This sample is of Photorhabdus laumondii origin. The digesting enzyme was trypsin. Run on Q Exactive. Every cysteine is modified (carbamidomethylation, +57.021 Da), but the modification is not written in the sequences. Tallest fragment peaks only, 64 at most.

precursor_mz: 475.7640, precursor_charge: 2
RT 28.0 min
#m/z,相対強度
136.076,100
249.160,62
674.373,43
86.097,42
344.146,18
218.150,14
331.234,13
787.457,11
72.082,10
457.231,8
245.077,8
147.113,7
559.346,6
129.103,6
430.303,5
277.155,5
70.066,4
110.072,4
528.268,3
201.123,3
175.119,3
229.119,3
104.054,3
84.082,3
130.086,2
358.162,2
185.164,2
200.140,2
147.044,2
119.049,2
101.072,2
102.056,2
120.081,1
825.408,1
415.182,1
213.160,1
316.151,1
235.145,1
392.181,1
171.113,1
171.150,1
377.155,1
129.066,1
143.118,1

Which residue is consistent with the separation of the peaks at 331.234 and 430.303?
The residue matching the gap of 99.069 is valine (V), residue mass 99.068.

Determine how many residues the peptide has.
The peptide has 8 residues.

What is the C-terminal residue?
Lysine, K.

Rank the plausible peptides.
{"YIDEVLAK": "confident, 99%"}

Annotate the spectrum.
imm V: 72.08
imm K-NH3: 84.08
imm L/I: 86.10
imm E: 102.06
y1-H2O: 129.10
y1-NH3: 130.09
imm Y: 136.08
y1: 147.11
int. VL-CO: 185.16
y2-H2O: 200.14
y2-NH3: 201.12
int. VL: 213.16
y2: 218.15
int. ID: 229.12
int. DE: 245.08
a2: 249.16
b2: 277.16
y3: 331.23
int. DEV: 344.15
int. IDE: 358.16
b3: 392.18
y4: 430.30
int. IDEV: 457.23
y5: 559.35
y6: 674.37
y7: 787.46

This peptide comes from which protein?
Glutathione transferase GstA (gstA, A0A6L9JLU7), residues 135 to 142.

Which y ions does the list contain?
y1, y2, y3, y4, y5, y6 and y7.

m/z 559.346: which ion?
m/z 559.346 is y5: the last 5 residues (EVLAK), charge 1+.

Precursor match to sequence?
Against the calculated m/z of 475.7633, the error is +1.5 ppm.